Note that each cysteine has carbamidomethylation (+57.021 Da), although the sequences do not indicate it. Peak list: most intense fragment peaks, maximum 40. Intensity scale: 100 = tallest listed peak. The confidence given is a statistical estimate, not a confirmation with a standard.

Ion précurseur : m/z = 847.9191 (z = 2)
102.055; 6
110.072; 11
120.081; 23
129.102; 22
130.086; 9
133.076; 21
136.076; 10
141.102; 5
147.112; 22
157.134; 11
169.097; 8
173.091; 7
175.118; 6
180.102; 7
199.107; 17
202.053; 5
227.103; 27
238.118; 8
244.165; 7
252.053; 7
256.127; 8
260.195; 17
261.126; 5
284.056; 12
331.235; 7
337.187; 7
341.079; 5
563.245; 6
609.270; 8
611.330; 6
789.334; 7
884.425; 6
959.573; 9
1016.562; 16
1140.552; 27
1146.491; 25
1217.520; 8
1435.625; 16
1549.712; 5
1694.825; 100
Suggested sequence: NSSISREEQDAFAIK
Certainty: 90%
Molecular formula: C71H115N21O27
Theoretical neutral mass: 1693.8271 Da
Intensity explained: 48%
Protein match: Acetyl-CoA acetyltransferase, mitochondrial (acat1, Q6AZA0)
Location: 196-210
Annotation:
1694.825  prec
1146.491  b_10
120.081  F immonium
147.112  y_1
129.102  y_1-H2O
260.195  y_2
1435.625  b_13
130.086  y_1-NH3
609.270  b_11++
1217.520  b_11
331.235  y_3
102.055  E immonium

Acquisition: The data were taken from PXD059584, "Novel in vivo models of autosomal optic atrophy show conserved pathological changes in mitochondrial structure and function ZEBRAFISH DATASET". Source species: Danio rerio. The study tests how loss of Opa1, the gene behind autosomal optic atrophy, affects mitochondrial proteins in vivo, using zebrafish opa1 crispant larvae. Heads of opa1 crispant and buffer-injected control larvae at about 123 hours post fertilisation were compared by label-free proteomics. Experimental condition: material: larval heads. The peptides result from digestion with trypsin. The measurements were made on Q Exactive. The peak lists were processed by MaxQuant, which moves fragments of known charge to their 1+ m/z.